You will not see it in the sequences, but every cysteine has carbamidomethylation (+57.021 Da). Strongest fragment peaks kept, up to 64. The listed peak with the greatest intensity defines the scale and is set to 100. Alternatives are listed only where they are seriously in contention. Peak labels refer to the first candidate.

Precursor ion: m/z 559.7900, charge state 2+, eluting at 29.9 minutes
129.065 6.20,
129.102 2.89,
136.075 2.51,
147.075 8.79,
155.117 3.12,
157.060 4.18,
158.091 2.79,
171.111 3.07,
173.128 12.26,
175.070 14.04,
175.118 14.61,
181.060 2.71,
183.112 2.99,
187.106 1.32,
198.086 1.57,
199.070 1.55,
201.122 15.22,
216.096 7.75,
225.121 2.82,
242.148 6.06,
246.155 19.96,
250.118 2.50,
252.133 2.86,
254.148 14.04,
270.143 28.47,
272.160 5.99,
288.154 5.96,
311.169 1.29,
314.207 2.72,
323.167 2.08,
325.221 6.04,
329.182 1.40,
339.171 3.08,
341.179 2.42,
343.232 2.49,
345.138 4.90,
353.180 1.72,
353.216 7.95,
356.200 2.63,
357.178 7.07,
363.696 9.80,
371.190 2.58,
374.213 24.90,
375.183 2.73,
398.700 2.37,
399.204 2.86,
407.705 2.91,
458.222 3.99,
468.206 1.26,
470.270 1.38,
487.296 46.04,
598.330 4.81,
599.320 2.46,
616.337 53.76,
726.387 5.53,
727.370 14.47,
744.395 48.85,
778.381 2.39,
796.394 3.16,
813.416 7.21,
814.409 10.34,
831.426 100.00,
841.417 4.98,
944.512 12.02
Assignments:
175.118	y1
246.155	y2
374.213	y3
487.296	y4
616.337	y5
744.395	y6
831.426	y7
944.512	y8
175.070	b2
288.154	b3
375.183	b4
158.091	y1-NH3
356.200	y3-H2O
470.270	y4-NH3
598.330	y5-H2O
726.387	y6-H2O
363.696	y6-H2O++
813.416	y7-H2O
407.705	y7-NH3++
157.060	b2-H2O
270.143	b3-H2O
357.178	b4-H2O
147.075	a2
173.128	internal SL-CO
183.112	internal SL-H2O
198.086	internal SQ-H2O
201.122	internal SL
216.096	internal SQ
242.148	internal LQ
311.169	internal LSQ-H2O
329.182	internal LSQ
345.138	internal SQE
353.180	internal QEL-H2O
371.190	internal QEL
458.222	internal LSQE
First choice: SSLSQELQAR
Confidence in the match: 99%
PTMs: none
Calculated mass: 1117.5728 Da
Precursor error: -6.5 ppm
Bond coverage: 8 of 9
Species: Homo sapiens
Order not fixed by the main ion series: none

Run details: The sample was prepared from Homo sapiens. Method used for fragmentation: HCD.